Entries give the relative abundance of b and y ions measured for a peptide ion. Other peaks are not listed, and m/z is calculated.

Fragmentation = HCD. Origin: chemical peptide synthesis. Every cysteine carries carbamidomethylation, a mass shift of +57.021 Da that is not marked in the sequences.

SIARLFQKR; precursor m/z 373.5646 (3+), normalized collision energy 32
175.119,260 <y(1)>;201.123,30 <b(2)>;303.214,40 <y(2)>;346.216,20 <y(5)^2>;408.740,170 <b(7)^2>;424.267,30 <y(6)^2>;
428.262,30 <b(4)>;431.272,60 <y(3)>;459.785,999 <y(7)^2>;516.327,150 <y(8)^2>;541.346,10 <b(5)>;578.341,70 <y(4)>;
691.425,110 <y(5)>

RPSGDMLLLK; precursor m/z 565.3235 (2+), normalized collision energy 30
147.113,509 <y(1)>;254.161,10 <b(2)>;260.197,440 <y(2)>;322.645,10 <b(6)^2>;373.281,110 <y(3)>;379.187,110 <b(7)^2>;
435.729,110 <b(8)^2>;492.271,30 <b(9)^2>;513.242,170 <b(5)>;617.405,90 <y(5)>;644.282,210 <b(6)>;757.366,639 <b(7)>;
870.450,999 <b(8)>;973.539,70 <y(9)>;983.534,460 <b(9)>

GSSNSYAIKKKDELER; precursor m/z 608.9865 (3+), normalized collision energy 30
145.061,330 <b(2)>;175.119,170 <y(1)>;232.093,20 <b(3)>;304.162,20 <y(2)>;346.136,40 <b(4)>;395.209,110 <y(6)^2>;
417.246,80 <y(3)>;433.168,50 <b(5)>;459.256,160 <y(7)^2>;523.304,330 <y(8)^2>;546.288,220 <y(4)>;579.846,290 <y(9)^2>;
582.822,70 <b(11)^2>;615.364,629 <y(10)^2>;640.336,30 <b(12)^2>;661.315,320 <y(5)>;667.268,10 <b(7)>;696.896,719 <y(11)^2>;
740.412,989 <y(12)^2>;789.410,360 <y(6)>;797.433,739 <y(13)^2>;825.920,30 <b(15)^2>;840.949,999 <y(14)^2>;917.505,190 <y(7)>;
1036.542,10 <b(10)>;1045.600,110 <y(8)>;1158.684,30 <y(9)>;1229.721,20 <y(10)>

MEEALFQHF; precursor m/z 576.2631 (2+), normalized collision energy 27
166.086,729 <y(1)>;261.090,929 <b(2)>;303.145,430 <y(2)>;346.182,70 <y(5)^2>;390.133,240 <b(3)>;431.204,140 <y(3)>;
461.170,260 <b(4)>;578.272,579 <y(4)>;691.356,390 <y(5)>;762.393,569 <y(6)>;891.436,999 <y(7)>;1020.479,430 <y(8)>

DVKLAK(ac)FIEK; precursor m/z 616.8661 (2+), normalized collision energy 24
147.113,90 <y(1)>;215.103,40 <b(2)>;276.155,110 <y(2)>;343.198,70 <b(3)>;389.239,40 <y(3)>;456.282,210 <b(4)>;
479.292,10 <b(8)^2>;509.818,999 <y(8)^2>;527.319,60 <b(5)>;536.308,80 <y(4)>;559.353,909 <y(9)^2>;697.424,60 <b(6)>;
706.413,160 <y(5)>;777.451,500 <y(6)>;844.493,60 <b(7)>;890.535,579 <y(7)>;957.577,70 <b(8)>;1018.630,130 <y(8)>;
1086.619,80 <b(9)>

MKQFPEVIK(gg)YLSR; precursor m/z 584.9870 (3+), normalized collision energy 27
175.119,90 <y(1)>;260.143,210 <b(2)>;262.151,320 <y(2)>;375.235,300 <y(3)>;381.186,60 <b(6)^2>;388.201,170 <b(3)>;
390.722,330 <y(5)^2>;430.720,110 <b(7)^2>;447.264,490 <y(6)^2>;487.262,60 <b(8)^2>;496.798,150 <y(7)^2>;535.270,280 <b(4)>;
538.298,999 <y(4)>;561.319,30 <y(8)^2>;608.331,210 <b(9)^2>;609.846,779 <y(9)^2>;683.380,290 <y(10)^2>;689.863,80 <b(10)^2>;
746.405,80 <b(11)^2>;747.409,150 <y(11)^2>;761.365,290 <b(6)>;780.436,899 <y(5)>;789.921,30 <b(12)^2>;811.457,210 <y(12)^2>;
860.433,500 <b(7)>;893.520,460 <y(6)>;973.518,210 <b(8)>;992.589,140 <y(7)>;1121.631,50 <y(8)>;1218.684,130 <y(9)>